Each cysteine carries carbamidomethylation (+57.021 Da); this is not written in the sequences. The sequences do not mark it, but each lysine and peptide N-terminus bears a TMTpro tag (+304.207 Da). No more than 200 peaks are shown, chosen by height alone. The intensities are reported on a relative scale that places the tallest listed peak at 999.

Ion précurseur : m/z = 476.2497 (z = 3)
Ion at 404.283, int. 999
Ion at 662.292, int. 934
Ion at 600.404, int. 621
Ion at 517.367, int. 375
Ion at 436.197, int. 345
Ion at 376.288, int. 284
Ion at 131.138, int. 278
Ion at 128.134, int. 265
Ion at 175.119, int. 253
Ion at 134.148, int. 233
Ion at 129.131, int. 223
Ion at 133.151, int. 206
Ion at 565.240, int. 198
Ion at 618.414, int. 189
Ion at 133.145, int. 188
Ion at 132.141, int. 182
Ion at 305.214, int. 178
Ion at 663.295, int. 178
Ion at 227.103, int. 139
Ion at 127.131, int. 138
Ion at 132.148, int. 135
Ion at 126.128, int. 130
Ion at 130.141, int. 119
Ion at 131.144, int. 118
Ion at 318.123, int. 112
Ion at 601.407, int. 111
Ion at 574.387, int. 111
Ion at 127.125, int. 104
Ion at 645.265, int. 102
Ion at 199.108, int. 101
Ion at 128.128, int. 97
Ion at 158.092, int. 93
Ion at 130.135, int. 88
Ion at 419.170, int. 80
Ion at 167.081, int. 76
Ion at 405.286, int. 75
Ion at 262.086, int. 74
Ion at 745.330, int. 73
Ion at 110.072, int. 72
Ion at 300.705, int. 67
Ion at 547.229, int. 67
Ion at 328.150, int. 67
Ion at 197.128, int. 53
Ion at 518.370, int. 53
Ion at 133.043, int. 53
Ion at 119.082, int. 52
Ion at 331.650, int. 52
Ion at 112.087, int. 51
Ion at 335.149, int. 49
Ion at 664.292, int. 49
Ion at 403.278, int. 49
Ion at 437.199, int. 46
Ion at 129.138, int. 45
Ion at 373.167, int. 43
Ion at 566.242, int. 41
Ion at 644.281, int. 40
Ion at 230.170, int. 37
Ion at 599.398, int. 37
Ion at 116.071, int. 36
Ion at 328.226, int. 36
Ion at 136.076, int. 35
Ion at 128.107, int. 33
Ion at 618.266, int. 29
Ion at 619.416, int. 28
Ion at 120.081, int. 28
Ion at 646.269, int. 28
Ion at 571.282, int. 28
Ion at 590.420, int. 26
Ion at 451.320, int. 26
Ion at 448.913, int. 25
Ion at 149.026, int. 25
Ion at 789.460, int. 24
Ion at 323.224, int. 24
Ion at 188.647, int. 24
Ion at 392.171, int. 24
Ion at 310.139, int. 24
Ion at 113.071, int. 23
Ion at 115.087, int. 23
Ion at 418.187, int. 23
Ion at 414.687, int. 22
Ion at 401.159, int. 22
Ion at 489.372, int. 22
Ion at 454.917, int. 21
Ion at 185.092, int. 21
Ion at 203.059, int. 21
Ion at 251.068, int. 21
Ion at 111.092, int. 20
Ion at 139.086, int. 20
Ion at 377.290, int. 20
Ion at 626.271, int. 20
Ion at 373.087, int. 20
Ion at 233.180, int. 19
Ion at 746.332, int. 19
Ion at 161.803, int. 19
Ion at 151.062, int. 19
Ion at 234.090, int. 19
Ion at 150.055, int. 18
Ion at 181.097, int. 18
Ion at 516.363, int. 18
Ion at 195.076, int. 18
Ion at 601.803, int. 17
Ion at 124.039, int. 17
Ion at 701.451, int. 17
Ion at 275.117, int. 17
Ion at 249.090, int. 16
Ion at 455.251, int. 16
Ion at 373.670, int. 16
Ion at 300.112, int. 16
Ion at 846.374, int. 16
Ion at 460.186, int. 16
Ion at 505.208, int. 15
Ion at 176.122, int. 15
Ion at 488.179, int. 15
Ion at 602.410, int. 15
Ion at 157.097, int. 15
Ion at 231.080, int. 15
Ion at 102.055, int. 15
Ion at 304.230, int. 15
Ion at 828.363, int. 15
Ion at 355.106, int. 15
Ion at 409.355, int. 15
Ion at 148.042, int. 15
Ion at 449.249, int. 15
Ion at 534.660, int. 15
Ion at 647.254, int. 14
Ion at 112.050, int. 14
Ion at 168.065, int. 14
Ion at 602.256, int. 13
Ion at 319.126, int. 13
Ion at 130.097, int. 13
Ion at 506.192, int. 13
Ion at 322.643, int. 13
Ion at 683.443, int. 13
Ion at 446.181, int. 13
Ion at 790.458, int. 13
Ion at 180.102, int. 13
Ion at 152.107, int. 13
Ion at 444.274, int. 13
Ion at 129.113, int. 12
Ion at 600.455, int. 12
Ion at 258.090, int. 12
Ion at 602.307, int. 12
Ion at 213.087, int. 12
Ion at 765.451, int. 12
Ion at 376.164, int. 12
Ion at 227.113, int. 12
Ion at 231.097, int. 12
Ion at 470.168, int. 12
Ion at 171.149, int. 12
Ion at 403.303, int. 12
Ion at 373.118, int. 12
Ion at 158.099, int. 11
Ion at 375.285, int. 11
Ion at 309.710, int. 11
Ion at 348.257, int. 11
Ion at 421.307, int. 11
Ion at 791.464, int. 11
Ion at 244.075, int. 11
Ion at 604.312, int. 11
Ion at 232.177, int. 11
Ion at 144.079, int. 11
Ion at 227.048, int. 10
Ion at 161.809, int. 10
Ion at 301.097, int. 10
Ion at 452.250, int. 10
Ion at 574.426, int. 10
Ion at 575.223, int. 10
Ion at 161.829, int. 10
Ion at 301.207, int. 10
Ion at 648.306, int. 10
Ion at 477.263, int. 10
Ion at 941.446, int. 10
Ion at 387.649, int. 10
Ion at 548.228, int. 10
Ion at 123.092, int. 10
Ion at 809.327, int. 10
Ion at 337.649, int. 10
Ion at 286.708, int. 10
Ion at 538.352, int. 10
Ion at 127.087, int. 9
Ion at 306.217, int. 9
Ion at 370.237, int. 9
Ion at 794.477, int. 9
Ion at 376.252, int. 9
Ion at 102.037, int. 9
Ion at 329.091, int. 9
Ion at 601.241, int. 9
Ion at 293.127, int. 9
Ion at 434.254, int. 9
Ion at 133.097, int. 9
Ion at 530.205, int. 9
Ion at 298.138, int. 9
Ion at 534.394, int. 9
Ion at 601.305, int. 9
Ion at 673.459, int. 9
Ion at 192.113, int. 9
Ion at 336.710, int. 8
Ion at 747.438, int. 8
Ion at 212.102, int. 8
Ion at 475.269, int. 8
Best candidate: VLTM(ox)PETCR 99%
Theoretical neutral mass: 1425.7281 Da; Error: -0.6 ppm; Intensity explained: 78%; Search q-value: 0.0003; Protein: 26S proteasome non-ATPase regulatory subunit 1 (PSMD1, Q99460); Organism: Homo sapiens; Observed mass: 1425.727 Da
Explained peaks: [(404.283, "b1"), (662.292, "y5"), (600.404, "b3-H2O"), (517.367, "b2"), (436.197, "y3"), (376.288, "a1"), (131.138, "reporter ion"), (128.134, "reporter ion"), (175.119, "y1"), (134.148, "reporter ion"), (129.131, "reporter ion"), (133.151, "reporter ion"), (565.240, "y4"), (618.414, "b3"), (133.145, "reporter ion"), (132.141, "reporter ion"), (305.214, "cleaved tag"), (663.295, "y5 isotope"), (227.103, "internal-PE"), (127.131, "reporter ion"), (132.148, "reporter ion"), (126.128, "reporter ion"), (130.141, "reporter ion"), (131.144, "reporter ion"), (318.123, "y2-NH3"), (127.125, "reporter ion"), (645.265, "y5-NH3"), (199.108, "internal-PE-CO"), (128.128, "reporter ion"), (158.092, "y1-NH3"), (130.135, "reporter ion"), (419.170, "y3-NH3"), (405.286, "b1 isotope"), (262.086, "internal-TC"), (745.330, "y6-CH4SO"), (547.229, "y4-H2O"), (328.150, "internal-PET"), (518.370, "b2 isotope"), (133.043, "C(cam) immonium"), (331.650, "y5++"), (112.087, "R-NH3 immonium"), (335.149, "y2"), (437.199, "y3 isotope"), (129.138, "reporter ion"), (566.242, "y4 isotope"), (644.281, "y5-H2O"), (619.416, "b3 isotope"), (646.269, "y5-NH3 isotope"), (590.420, "a3"), (310.139, "internal-PET-H2O"), (418.187, "y3-H2O"), (489.372, "a2"), (454.917, "precursor-CH4SO+++"), (377.290, "a1 isotope"), (746.332, "y6-CH4SO isotope"), (234.090, "internal-TC-CO"), (701.451, "b4-CH4SO"), (249.090, "internal-TM(ox)"), (455.251, "precursor-CH4SO+++ isotope"), (846.374, "y7-CH4SO"), (176.122, "y1 isotope"), (488.179, "internal-PETC"), (231.080, "internal-TM(ox)-H2O"), (102.055, "E immonium"), (319.126, "y2-NH3 isotope"), (322.643, "y5-H2O++"), (129.113, "R immonium"), (213.087, "internal-ET-H2O"), (765.451, "b4"), (231.097, "internal-ET"), (244.075, "internal-TC-H2O"), (548.228, "y4-H2O isotope"), (809.327, "y6"), (306.217, "cleaved tag isotope"), (747.438, "b4-H2O")]

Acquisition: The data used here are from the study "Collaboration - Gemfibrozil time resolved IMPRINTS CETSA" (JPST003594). Species sampled: Homo sapiens. The sample: strain: PC3; fraction: 12. Digestion protease: trypsin. The instrument in this experiment was Q Exactive; ions were fragmented by HCD.